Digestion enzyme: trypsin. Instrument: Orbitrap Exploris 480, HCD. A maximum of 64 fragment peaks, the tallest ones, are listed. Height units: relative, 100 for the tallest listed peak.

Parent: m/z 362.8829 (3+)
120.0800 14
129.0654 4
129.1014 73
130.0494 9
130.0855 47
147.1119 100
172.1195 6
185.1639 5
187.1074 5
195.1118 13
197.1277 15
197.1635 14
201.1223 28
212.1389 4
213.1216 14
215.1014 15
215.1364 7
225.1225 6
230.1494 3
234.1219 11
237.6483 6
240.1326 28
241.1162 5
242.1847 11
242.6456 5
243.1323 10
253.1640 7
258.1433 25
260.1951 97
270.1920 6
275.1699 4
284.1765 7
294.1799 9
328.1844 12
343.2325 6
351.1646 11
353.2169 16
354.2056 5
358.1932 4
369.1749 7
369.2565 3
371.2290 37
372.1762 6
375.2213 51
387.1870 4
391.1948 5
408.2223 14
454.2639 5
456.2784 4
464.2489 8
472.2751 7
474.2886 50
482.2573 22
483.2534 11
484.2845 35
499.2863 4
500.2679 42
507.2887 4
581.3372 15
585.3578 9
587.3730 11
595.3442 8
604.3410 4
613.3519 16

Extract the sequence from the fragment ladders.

The precursor ion (m/z 362.8829, charge 3+) has a neutral mass of 1085.627 Da.

y series (read from the C-terminus; start 19.018, water plus a proton):
y1 147.1119: +128.0941 = K
y2 260.1951: +113.0832 = L/I
y3 375.2213: +115.0262 = D
y4 474.2886: +99.0673 = V
y5 587.3730: +113.0844 = L/I
Interval from the last y ion to the full peptide (MH+): 499.26 = an unread stretch

The b ions, taken from the N-terminus, build up from a proton (1.007):
b2 258.1433: +257.1360 = a gap (could be A + W, or E + K, or R + T, in either order)
b3 371.2290: +113.0857 = L/I
b4 500.2679: +129.0389 = E
b5 613.3519: +113.0840 = L/I

Combined: <257.1360>LELVDLK. These steps give only the mass of each gap. Read L as L or I.

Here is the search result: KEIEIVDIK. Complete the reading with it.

257.1360: KE, 257.138 by calculation
The whole peptide comes to 1085.633 Da, against 1085.627 measured.

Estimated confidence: confident, 99%
What each peak is: 147.1119 = y1, 260.1951 = y2, 375.2213 = y3, 474.2886 = y4, 237.6483 = y4++, 587.3730 = y5, 258.1433 = b2, 371.2290 = b3, 500.2679 = b4, 613.3519 = b5, 129.1014 = y1-H2O, 130.0855 = y1-NH3, 242.1847 = y2-H2O, 358.1932 = y3-NH3, 456.2784 = y4-H2O, 240.1326 = b2-H2O, 241.1162 = b2-NH3, 353.2169 = b3-H2O, 482.2573 = b4-H2O, 595.3442 = b5-H2O, 230.1494 = a2, 343.2325 = a3, 472.2751 = a4, 585.3578 = a5, 187.1074 = internal-VD-CO, 215.1014 = internal-VD, 215.1364 = internal-EI-CO, 225.1225 = internal-EI-H2O, 243.1323 = internal-EI, 328.1844 = internal-IVD, 372.1762 = internal-EIE